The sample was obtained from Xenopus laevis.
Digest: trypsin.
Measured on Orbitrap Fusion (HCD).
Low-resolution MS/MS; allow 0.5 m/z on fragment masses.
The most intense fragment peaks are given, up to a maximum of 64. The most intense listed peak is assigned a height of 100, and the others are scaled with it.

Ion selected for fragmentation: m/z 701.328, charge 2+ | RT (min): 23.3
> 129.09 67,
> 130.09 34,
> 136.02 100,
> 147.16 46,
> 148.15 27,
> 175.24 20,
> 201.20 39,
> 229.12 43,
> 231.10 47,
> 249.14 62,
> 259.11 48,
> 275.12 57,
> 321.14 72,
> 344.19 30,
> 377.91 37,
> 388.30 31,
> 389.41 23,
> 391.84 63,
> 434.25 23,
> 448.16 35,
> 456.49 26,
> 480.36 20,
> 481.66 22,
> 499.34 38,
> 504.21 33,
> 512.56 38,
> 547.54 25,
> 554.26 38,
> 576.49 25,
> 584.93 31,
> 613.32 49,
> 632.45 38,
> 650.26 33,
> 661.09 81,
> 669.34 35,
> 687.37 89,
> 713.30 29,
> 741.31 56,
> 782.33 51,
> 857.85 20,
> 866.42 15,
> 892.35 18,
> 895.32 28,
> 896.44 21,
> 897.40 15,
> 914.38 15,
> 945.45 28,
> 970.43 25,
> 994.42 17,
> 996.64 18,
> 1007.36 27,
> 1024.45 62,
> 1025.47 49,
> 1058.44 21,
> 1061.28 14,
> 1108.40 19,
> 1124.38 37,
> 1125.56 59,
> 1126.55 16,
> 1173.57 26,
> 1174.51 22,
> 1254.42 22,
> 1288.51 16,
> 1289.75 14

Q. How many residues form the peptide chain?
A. The peptide has 12 residues.

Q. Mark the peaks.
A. 661.09 -> y6, 1024.45 -> b9, 1125.56 -> b10, 741.31 -> b6, 1025.47 -> b9 M+1, 613.32 -> b5, 229.12 -> b2, 201.20 -> a2, 377.91 -> y3, 344.19 -> b3, 713.30 -> a6, 895.32 -> b8, 945.45 -> y8, 1007.36 -> b9-NH3, 1173.57 -> y10, 1254.42 -> b11, 1174.51 -> y10 M+1, 1058.44 -> y9, 1108.40 -> b10-NH3, 1126.55 -> b10 M+1, 1288.51 -> y11

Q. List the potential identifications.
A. IDDIRQPGETEE [near certain]

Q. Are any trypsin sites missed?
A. Cleavage did not occur after R5; the total is 1.

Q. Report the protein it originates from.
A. T-complex protein 1 subunit epsilon (XELAEV_18000429mg, A0A974GZ61), residues 568 to 579.